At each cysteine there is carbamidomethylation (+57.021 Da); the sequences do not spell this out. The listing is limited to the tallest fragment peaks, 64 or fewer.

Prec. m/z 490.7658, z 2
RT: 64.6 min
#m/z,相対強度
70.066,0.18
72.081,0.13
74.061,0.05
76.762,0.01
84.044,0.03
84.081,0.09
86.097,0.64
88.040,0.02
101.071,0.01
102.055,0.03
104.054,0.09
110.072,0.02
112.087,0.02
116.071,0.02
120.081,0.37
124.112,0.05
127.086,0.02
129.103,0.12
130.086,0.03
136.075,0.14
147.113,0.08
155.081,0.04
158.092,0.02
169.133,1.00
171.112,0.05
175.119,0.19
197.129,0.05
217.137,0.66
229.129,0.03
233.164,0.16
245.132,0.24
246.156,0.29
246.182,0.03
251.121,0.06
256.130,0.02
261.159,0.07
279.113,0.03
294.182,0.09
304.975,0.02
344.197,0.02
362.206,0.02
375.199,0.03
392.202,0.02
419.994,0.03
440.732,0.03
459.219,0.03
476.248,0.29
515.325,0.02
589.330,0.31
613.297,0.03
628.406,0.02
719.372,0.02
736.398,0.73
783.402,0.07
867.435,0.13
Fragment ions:
175.12	y1 +R
246.16	y2 +A
375.20	y3 +E
476.25	y4 +T
589.33	y5 +L
736.40	y6 +F
867.44	y7 +M
245.13	b2 +LM
392.20	b3 +F
158.09	y1-17
229.13	y2-17
459.22	y4-17
719.37	y6-17
217.14	a2
233.16	internal FL-28
251.12	internal MF-28
261.16	internal FL
279.11	internal MF
344.20	internal FLT-18
362.21	internal FLT
74.06	Imm-T
84.04	Imm-E-18
86.10	Imm-L/I
102.06	Imm-E
104.05	Imm-M
112.09	Imm-R-17
120.08	Imm-F
Proposed peptide: LMFLTEAR
How sure: 0.99
Mods: none
Molecular formula: C44H73N11O12S
Monoisotopic mass: 979.5161 Da
Precursor mass error: +1.0 ppm
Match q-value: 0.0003
Measured neutral mass: 979.517 Da

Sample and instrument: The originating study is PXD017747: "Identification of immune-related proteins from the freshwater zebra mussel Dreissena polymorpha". The origin of the sample is Dreissena polymorpha. Enzyme: trypsin. MS instrument: Q Exactive HF.